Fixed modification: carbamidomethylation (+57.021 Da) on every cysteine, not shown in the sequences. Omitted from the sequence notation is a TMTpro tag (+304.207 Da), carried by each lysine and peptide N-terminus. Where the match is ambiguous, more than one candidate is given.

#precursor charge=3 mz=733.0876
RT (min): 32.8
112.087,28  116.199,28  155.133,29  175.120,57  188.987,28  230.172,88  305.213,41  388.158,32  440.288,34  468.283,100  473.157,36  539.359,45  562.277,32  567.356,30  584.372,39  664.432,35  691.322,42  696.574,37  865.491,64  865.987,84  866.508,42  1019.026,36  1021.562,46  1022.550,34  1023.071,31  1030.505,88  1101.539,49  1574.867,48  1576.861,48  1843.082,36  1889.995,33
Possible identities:
#1 YPVKAPLEEQQMR: high
PTMs: only the fixed ones | Chemical formula: C86[13C]14H163N21[15N]4O27S | Monoisotopic mass: 2196.2222 Da | Error: +8.5 ppm | Explained intensity: 47% | Bond coverage: 6 of 12 | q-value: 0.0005 | Precursor neutral mass: 2196.241 Da
Assigned peaks: {"Imm-R-NH3": 112.087, "y1": 175.120, "whole tag": 305.213, "a1": 440.288, "b1": 468.283, "y4": 562.277, "b5²⁺": 584.372, "y5": 691.322, "y12²⁺": 865.491, "y12²⁺ 13C": 865.987, "y8": 1030.505, "y9": 1101.539}

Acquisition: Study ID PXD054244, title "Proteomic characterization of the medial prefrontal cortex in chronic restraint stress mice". Sample source (organism): Mus musculus. Recorded for this sample: material: medial prefrontal cortex. Enzyme: trypsin. Mass spectrometer: Orbitrap Fusion Lumos.